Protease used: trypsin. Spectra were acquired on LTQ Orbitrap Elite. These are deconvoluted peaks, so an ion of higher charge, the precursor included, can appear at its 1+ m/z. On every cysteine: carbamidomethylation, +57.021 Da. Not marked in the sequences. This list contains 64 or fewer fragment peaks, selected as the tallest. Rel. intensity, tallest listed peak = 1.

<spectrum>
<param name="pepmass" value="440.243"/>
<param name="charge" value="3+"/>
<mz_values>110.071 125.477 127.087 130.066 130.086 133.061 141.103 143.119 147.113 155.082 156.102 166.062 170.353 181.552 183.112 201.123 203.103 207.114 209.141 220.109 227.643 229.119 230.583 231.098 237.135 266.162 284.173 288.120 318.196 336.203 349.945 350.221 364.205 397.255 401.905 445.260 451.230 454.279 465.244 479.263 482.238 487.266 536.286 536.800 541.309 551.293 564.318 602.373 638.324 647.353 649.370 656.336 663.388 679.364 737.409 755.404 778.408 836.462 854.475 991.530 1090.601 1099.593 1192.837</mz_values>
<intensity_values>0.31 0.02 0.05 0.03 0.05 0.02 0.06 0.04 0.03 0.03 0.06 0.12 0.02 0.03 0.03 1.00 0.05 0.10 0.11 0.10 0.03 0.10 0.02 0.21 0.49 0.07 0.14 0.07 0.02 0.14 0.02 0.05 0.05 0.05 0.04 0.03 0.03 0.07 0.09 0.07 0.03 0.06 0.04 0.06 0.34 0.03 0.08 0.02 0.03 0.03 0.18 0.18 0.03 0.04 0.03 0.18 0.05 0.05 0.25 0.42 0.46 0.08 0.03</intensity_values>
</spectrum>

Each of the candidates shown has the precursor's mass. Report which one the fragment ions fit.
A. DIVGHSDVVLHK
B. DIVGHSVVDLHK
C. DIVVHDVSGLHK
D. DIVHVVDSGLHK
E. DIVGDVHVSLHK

D.

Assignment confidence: almost certain, 99%
Fragment matches:
147.113	y1
284.173	y2
397.255	y3
454.279	y4
227.643	y4++
541.309	y5
656.336	y6
755.404	y7
854.475	y8
991.530	y9
1090.601	y10
364.205	y10+++
229.119	b2
465.244	b4
564.318	b5
663.388	b6
778.408	b7
130.086	y1-NH3
266.162	y2-H2O
638.324	y6-H2O
836.462	y8-H2O
487.266	y9-H2O++
536.800	y10-H2O++
201.123	a2
209.141	internal VH-CO
237.135	internal VH
336.203	internal VHV
350.221	internal IVH
451.230	internal HVVD
110.071	imm(H)